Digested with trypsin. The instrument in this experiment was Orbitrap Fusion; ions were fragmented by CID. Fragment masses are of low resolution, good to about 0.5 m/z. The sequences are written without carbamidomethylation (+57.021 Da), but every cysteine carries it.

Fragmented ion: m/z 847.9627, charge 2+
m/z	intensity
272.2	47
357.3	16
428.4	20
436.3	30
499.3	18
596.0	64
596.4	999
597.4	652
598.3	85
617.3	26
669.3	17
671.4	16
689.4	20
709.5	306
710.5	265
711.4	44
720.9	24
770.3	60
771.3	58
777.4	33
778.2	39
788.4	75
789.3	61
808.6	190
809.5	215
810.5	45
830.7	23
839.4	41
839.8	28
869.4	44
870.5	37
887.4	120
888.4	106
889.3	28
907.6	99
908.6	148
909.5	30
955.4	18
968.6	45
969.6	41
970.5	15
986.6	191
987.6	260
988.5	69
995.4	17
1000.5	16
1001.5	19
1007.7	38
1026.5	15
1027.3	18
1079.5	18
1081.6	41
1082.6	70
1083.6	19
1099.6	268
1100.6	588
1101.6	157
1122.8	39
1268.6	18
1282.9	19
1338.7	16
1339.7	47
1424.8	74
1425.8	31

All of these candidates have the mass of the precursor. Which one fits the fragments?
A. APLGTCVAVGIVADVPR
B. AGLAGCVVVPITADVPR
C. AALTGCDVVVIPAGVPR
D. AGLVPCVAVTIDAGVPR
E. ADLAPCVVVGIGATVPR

C: AALTGCDVVVIPAGVPR.

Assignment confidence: 0.99
Assignments: 596.4 is y6, 709.5 is y7, 1099.6 is b11, 986.6 is b10, 808.6 is y8, 887.4 is b9, 907.6 is y9, 788.4 is b8, 1082.6 is b11-NH3, 770.3 is b8-H2O, 272.2 is y2, 968.6 is b10-H2O, 869.4 is b9-H2O, 1081.6 is b11-H2O, 428.4 is y4, 1083.6 is b11-NH3 M+1, 499.3 is y5, 357.3 is b4